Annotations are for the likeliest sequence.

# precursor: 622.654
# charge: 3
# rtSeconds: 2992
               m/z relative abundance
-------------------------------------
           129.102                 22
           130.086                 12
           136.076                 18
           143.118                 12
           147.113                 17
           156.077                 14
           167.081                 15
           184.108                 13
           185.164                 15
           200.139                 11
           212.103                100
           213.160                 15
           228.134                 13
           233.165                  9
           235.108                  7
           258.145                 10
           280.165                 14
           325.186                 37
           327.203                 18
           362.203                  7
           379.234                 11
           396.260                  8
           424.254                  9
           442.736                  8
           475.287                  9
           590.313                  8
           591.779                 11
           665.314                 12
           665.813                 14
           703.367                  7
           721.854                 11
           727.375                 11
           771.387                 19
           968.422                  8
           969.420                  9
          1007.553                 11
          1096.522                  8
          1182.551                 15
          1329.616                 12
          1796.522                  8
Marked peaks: 129.102 (y1-H2O); 130.086 (y1-NH3); 147.113 (y1); 184.108 (a2); 185.164 (internal IV-CO); 200.139 (internal NI-CO); 212.103 (b2); 213.160 (internal IV); 228.134 (internal NI); 235.108 (internal FS); 258.145 (y2-NH3); 325.186 (b3); 327.203 (internal NIV); 362.203 (y3); 396.260 (a4); 424.254 (b4); 475.287 (y4); 590.313 (y5); 591.779 (y11^2); 665.314 (y12^2); 665.813 (y12^2 isotope); 721.854 (y13^2); 727.375 (y6); 771.387 (y14^2); 1182.551 (y11); 1329.616 (y12)
Sequences that fit:
* PNIVLFSGSSHHDLSQK [confident]
Modifications: none
Chemical formula: C82H128N24O26
Share of listed intensity explained: 74%
Bond coverage: 10 of 16
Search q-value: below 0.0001
Observed mass: 1864.940 Da

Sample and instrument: This one is from Dicentrarchus labrax. Sample conditions: material: liver; time: 85 days of feeding. Digestion was done with trypsin. What were the spectra measured on? Q Exactive.